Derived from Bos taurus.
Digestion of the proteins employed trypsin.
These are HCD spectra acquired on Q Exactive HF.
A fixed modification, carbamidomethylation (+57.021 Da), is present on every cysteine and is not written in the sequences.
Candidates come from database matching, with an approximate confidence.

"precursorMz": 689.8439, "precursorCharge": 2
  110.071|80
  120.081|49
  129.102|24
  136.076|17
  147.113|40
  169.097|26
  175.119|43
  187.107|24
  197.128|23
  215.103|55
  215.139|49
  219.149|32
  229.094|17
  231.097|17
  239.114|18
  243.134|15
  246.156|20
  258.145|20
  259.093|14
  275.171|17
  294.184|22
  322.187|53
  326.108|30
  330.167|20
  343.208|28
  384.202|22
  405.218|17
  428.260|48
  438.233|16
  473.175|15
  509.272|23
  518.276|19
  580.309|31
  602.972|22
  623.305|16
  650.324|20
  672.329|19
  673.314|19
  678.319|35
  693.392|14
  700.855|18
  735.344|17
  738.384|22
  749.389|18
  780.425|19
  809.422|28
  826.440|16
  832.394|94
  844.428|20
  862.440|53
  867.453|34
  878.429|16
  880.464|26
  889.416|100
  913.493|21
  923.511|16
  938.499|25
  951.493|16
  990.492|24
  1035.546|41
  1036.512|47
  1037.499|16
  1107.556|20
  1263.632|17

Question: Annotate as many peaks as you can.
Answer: 129.102 -> y1-H2O; 136.076 -> imm. Y; 147.113 -> y1; 187.107 -> a2; 215.103 -> b2; 258.145 -> y2-NH3; 275.171 -> y2; 438.233 -> y3; 509.272 -> y4; 518.276 -> y10++; 580.309 -> y5; 693.392 -> y6; 780.425 -> y7; 867.453 -> y8; 938.499 -> y9; 1035.546 -> y10

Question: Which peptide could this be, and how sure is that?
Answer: VDEPASSLAAYQK (very high)

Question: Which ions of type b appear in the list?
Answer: b2.

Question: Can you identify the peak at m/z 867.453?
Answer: m/z 867.453 is identified as y8, representing the last 8 residues (SSLAAYQK), charge 1+.

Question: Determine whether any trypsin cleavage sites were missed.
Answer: The peptide contains none.